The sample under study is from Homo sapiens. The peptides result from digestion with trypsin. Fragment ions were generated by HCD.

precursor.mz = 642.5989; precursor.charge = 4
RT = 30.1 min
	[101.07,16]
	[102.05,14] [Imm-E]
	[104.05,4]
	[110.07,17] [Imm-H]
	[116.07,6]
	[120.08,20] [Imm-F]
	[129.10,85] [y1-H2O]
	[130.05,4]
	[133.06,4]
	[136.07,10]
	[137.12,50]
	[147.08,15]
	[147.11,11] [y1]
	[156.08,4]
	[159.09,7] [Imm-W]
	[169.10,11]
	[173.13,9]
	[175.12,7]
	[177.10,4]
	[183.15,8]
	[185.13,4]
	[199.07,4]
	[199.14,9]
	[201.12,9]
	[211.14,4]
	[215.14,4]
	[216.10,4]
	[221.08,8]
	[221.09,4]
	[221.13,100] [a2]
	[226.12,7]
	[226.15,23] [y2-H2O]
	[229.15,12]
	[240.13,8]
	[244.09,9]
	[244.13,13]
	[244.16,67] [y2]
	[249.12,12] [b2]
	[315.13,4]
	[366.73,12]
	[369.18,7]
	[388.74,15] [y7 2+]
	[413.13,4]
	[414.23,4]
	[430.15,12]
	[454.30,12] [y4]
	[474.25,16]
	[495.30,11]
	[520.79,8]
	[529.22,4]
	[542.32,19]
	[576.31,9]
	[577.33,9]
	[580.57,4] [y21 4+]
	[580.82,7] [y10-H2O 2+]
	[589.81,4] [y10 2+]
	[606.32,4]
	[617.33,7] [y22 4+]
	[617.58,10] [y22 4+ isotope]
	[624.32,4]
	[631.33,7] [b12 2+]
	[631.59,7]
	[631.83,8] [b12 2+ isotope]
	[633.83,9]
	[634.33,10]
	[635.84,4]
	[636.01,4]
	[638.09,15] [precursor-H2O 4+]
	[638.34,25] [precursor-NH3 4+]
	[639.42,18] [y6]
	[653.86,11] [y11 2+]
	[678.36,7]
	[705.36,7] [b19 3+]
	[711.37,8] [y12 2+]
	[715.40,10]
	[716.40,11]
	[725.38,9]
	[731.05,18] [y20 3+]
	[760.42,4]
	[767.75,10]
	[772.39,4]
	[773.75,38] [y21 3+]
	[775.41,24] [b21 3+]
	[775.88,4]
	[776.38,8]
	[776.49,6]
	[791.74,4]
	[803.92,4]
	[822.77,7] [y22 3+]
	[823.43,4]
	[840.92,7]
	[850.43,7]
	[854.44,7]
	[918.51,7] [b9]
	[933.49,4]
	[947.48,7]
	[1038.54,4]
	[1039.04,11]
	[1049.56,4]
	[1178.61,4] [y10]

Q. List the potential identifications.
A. TFKGRGITGVEDKESWHGKPLPK
Match confidence: 99%